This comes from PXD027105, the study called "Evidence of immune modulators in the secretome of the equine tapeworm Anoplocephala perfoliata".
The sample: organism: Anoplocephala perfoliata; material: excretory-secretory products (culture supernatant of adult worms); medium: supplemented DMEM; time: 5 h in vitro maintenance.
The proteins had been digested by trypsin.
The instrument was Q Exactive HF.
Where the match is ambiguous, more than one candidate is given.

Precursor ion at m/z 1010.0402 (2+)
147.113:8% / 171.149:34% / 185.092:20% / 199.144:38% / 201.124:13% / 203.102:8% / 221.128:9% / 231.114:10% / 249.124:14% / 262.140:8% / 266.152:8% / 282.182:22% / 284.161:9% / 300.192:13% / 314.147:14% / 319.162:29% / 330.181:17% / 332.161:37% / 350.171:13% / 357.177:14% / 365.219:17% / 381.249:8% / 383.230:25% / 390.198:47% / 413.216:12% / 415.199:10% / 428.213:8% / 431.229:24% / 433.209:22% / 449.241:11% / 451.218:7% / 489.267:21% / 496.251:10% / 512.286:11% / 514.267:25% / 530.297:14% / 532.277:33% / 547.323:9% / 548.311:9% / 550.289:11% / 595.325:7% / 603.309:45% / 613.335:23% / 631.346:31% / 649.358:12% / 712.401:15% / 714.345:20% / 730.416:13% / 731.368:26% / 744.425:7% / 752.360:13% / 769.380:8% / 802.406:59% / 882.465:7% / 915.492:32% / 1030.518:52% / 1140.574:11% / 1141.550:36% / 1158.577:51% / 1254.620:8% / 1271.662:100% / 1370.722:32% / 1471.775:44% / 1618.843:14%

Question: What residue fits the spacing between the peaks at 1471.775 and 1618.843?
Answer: The separation is 147.068, consistent with phenylalanine (F) at residue mass 147.068.

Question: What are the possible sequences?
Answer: VVTTFTVIQDIAQNVAGDK [firm]

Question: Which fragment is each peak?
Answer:
y12: 1271.66
y8: 802.41
y10: 1030.52
y11: 1158.58
y4: 390.20
y6: 603.31
y14: 1471.78
b2: 199.14
TTF-H2O internal: 332.16
y11-NH3: 1141.55
a2: 171.15
y9: 915.49
y13: 1370.72
b6-H2O: 631.35
y3: 319.16
y7: 731.37
b4-H2O: 383.23
b3-H2O: 282.18
y5: 489.27
TT-H2O internal: 185.09
y7-NH3: 714.35
b5-H2O: 530.30
y15: 1618.84
AQN internal: 314.15
TF internal: 249.12
IQD internal: 357.18
TTF internal: 350.17
b7-H2O: 730.42
VT internal: 201.12
b3: 300.19
b6: 649.36
AQNV internal: 413.22
y9-H2O++: 449.24
y11-H2O: 1140.57
TF-H2O internal: 231.11
TF-CO internal: 221.13
b5: 548.31
y1: 147.11
QDIA internal: 428.21
TT internal: 203.10
y2: 262.14
TTFT internal: 451.22

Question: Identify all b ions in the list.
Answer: b2, b3, b5 and b6.

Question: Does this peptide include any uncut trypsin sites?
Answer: Zero missed sites.

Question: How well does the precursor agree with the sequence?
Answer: The expected m/z is 1010.0415, making the error -1.3 ppm.